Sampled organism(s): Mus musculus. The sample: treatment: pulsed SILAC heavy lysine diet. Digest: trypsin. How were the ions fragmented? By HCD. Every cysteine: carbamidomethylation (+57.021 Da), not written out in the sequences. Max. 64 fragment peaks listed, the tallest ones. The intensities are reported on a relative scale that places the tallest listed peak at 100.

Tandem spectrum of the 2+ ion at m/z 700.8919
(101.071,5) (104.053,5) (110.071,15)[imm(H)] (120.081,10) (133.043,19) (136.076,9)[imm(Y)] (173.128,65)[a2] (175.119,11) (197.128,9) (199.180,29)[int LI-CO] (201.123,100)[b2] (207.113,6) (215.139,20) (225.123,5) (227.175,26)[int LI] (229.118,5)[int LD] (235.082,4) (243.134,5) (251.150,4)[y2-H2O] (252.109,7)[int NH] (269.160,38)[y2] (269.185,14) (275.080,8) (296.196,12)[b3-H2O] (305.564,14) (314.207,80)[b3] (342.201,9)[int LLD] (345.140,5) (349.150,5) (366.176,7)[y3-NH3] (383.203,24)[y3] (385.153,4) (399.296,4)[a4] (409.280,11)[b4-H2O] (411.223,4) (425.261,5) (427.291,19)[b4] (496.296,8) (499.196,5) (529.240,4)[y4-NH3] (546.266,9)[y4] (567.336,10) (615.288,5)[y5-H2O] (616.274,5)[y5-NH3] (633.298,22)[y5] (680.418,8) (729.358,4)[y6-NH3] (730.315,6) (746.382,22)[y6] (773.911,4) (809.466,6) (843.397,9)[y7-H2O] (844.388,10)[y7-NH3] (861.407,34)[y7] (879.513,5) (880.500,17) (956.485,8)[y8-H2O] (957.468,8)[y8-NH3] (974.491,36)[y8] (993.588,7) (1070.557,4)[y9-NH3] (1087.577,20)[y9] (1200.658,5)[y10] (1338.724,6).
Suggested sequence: SLILLDLSYNHL [99%]
Chemical formula: C65H105N15O19 | Calculated monoisotopic mass: 1399.7711 Da | Error: -1.3 ppm | Matched intensity: 73% | Cleavages seen: 9 of 11 | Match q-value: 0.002 | Organism: Mus musculus | Measured neutral mass: 1399.769 Da | Specificity: one end was not made by the enzyme | Stretches of unproven order: S1-L2, H11-L12